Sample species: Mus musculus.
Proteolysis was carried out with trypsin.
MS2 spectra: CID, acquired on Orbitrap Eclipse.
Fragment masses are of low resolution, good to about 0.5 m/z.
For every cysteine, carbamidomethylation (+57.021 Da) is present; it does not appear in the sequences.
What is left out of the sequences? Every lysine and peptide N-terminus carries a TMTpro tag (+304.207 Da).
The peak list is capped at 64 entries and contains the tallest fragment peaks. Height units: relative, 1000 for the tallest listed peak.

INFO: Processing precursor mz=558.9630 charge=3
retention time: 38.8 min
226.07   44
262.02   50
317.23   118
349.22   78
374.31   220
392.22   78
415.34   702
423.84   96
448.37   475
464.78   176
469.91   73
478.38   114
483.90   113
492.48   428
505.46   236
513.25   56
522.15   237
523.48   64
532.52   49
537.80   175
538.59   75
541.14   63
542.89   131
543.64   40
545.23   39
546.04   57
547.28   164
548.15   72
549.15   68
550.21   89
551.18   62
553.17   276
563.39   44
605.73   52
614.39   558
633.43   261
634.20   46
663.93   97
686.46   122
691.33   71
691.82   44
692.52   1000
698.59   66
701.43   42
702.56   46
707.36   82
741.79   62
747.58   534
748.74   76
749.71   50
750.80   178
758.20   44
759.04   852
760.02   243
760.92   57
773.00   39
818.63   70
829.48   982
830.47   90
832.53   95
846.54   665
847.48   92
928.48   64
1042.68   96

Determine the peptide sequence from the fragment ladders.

For precursor m/z 558.9630 and charge 3+: neutral mass 1673.867 Da.

With water plus a proton (19.018) as the starting point, the y ladder from the C-terminus reads:
y(n) 349.22: +330.20 = a gap that this step does not resolve
y(n) 448.37: +99.15 = V
y(n) 563.39: +115.02 = D
y(n) 692.52: +129.13 = E
y(n) 829.48: +136.96 = H
y(n) 928.48: +99.00 = V
y(n) 1042.68: +114.20 = N
Step from the final y ion to the whole peptide (MH+): 632.19 = a gap that this step does not resolve

b series, reading in from the N-terminus, initial value a proton (1.007):
b1 392.22: +391.21 = S with the terminal +304.21
b2 505.46: +113.24 = L/I
b4 747.58: +242.12 = maybe E + L/I, or N + Q; order not shown
b5 846.54: +98.96 = V

Given the precursor mass, the b ion at 505.46 and the y ion at 1042.68 break bonds that are 127.74 apart: Q

Partial sequence: SLQNVHEDV{330.20}. Mass does not tell L from I, so L stands for either.

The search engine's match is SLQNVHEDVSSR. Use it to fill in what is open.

- SSR: calculated 330.165, observed 330.20
Total: 1673.866 Da calculated, 1673.867 Da from the precursor.

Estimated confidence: 0.99
Annotation:
m/z 349.22: y3 +SSR
m/z 448.37: y4 +V
m/z 563.39: y5 +D
m/z 692.52: y6 +E
m/z 829.48: y7 +H
m/z 415.34: y7 2+
m/z 928.48: y8 +V
m/z 464.78: y8 2+
m/z 1042.68: y9 +N
m/z 522.15: y9 2+
m/z 392.22: b1 +S
m/z 505.46: b2 +L
m/z 747.58: b4 +QN
m/z 374.31: b4 2+
m/z 846.54: b5 +V
m/z 423.84: b5 2+
m/z 492.48: b6 2+ +H
m/z 614.39: b8 2+ +ED
m/z 663.93: b9 2+ +V
m/z 707.36: b10 2+ +S
m/z 750.80: b11 2+ +S
m/z 818.63: a5
m/z 633.43: b3 or y11-H2O 2+
m/z 553.17: prec-H2O 3+
m/z 748.74: b4 iso1
m/z 830.47: y7 iso1
m/z 847.48: b5 iso1